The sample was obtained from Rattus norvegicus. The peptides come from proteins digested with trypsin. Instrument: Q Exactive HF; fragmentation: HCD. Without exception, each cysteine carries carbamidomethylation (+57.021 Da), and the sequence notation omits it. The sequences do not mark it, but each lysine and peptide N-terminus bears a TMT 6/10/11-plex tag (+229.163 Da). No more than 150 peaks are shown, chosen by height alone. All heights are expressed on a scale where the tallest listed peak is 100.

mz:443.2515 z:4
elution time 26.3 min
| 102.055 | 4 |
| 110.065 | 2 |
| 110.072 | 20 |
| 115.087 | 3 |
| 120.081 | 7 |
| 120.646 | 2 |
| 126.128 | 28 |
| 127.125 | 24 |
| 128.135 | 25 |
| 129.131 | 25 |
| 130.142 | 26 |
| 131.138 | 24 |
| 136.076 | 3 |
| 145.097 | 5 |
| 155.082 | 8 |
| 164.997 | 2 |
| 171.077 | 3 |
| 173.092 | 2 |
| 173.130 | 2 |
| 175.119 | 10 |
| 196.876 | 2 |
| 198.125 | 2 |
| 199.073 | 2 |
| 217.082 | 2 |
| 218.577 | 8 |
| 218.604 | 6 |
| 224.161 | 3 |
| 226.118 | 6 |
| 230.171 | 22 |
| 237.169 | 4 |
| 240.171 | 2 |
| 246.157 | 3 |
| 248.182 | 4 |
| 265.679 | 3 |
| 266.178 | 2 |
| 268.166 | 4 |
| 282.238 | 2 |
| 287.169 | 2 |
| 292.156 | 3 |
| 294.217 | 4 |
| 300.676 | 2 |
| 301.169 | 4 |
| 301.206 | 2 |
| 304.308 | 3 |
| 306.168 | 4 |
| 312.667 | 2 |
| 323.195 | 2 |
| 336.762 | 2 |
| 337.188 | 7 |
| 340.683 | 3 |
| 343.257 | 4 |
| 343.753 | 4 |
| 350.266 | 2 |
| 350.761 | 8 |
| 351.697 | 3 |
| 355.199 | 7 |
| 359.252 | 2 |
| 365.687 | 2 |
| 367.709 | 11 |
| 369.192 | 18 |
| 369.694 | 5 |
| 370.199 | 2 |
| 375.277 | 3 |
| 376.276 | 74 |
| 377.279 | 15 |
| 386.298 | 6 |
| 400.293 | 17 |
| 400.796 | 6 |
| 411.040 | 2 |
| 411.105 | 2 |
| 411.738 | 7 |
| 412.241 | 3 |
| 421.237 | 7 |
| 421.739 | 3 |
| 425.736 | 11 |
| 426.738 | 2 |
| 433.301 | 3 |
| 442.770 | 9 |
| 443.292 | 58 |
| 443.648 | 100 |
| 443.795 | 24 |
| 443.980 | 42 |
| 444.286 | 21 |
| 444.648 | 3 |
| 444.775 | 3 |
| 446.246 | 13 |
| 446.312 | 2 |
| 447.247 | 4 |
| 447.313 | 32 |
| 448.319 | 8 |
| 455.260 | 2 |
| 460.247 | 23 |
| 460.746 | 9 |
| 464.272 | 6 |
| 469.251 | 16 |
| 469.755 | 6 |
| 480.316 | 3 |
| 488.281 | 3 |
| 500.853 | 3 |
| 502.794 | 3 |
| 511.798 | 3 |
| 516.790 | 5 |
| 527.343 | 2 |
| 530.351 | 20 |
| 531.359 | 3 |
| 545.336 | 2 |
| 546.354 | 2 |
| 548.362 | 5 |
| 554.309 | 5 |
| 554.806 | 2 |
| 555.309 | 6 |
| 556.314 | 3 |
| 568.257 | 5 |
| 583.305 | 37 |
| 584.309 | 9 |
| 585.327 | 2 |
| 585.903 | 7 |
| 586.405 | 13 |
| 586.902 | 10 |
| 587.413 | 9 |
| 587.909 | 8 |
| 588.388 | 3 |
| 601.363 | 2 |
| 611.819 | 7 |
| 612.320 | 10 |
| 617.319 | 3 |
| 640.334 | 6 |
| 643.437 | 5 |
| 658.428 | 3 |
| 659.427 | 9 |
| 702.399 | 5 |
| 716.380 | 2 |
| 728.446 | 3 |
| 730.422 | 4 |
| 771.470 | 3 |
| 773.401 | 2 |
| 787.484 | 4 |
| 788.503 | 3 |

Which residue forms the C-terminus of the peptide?
Lysine [K].

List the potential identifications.
SEHPGLSIGDTAK
Conf.: confident, 99%

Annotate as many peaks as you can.
102.055 = imm E, 110.072 = imm H, 126.128 = reporter, 127.125 = reporter, 128.135 = reporter, 129.131 = reporter, 130.142 = reporter, 131.138 = reporter, 145.097 = TA-CO internal, 155.082 = PG internal, 173.092 = TA internal, 199.073 = DT-H2O internal, 217.082 = DT internal, 224.161 = y2²⁺, 230.171 = cleaved tag, 265.679 = y3-H2O²⁺, 266.178 = y3-H2O²⁺ M+1, 268.166 = PGL internal, 292.156 = b3²⁺, 323.195 = y4-H2O²⁺, 340.683 = b4²⁺, 355.199 = PGLS internal, 359.252 = y1-NH3, 369.192 = b5²⁺, 369.694 = b5²⁺ M+1, 370.199 = b5²⁺ M+2, 376.276 = y1, 377.279 = y1 M+1, 425.736 = b6²⁺, 446.246 = b2, 447.247 = b2 M+1, 447.313 = y2, 448.319 = y2 M+1, 460.247 = b7-H2O²⁺, 460.746 = b7-H2O²⁺ M+1, 469.251 = b7²⁺, 469.755 = b7²⁺ M+1, 516.790 = b8-H2O²⁺, 530.351 = y3-H2O, 531.359 = y3-H2O M+1, 548.362 = y3, 554.309 = b9²⁺, 554.806 = b9²⁺ M+1, 555.309 = a3, 556.314 = a3 M+1, 583.305 = b3, 584.309 = b3 M+1, 611.819 = b10²⁺, 612.320 = b10²⁺ M+1, 702.399 = y5-H2O

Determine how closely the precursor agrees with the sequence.
The error is +2.5 ppm relative to the theoretical m/z of 443.2504.

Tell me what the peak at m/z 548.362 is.
Ion: y3. m/z: 548.362. Corresponds to the last 3 residues (TAK), charge 1+.

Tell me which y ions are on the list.
y1, y2 and y3.